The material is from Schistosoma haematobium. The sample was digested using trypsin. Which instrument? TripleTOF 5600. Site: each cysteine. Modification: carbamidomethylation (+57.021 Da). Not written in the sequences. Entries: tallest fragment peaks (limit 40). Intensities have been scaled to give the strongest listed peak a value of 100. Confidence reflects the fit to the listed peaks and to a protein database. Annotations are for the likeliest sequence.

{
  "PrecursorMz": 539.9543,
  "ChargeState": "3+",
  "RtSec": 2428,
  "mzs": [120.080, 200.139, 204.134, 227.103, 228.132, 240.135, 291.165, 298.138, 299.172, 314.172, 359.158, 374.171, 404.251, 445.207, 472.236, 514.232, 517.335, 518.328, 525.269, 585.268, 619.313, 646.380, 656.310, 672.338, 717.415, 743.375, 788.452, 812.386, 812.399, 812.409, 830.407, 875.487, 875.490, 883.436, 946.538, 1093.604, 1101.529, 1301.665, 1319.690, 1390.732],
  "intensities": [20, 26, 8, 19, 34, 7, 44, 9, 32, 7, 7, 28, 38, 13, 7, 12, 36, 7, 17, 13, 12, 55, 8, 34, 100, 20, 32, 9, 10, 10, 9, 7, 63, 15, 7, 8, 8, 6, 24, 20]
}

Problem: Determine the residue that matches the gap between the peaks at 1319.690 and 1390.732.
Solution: Measured gap 71.042 versus residue mass 71.037: a match to alanine (A).

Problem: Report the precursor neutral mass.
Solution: It comes to 1616.841 Da, via (m/z − 1.00728) × 3.

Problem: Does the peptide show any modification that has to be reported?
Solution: No.

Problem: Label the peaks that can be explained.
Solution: {"204.134": "y2 +GK", "291.165": "y3 +S", "404.251": "y4 +I", "517.335": "y5 +I", "646.380": "y6 +E", "717.415": "y7 +A", "788.452": "y8 +A", "875.487": "y9 +S", "946.538": "y10 +A", "1093.604": "y11 +F", "1319.690": "y13 +PE", "1390.732": "y14 +A", "228.132": "b2 +NL", "299.172": "b3 +A", "525.269": "b5 +PE", "672.338": "b6 +F", "743.375": "b7 +A", "830.407": "b8 +S", "1101.529": "b11 +AAE", "1301.665": "y13-H2O", "812.399": "b8-H2O", "883.436": "b9-H2O", "200.139": "a2", "227.103": "internal-PE", "298.138": "internal-APE", "314.172": "internal-AEI", "359.158": "internal-SAAE", "374.171": "internal-PEF", "445.207": "internal-APEF", "120.080": "Imm-F"}

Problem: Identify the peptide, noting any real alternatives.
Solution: NLAPEFASAAEIISGK, probability 99%

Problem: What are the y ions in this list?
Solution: y2, y3, y4, y5, y6, y7, y8, y9, y10, y11, y13 and y14.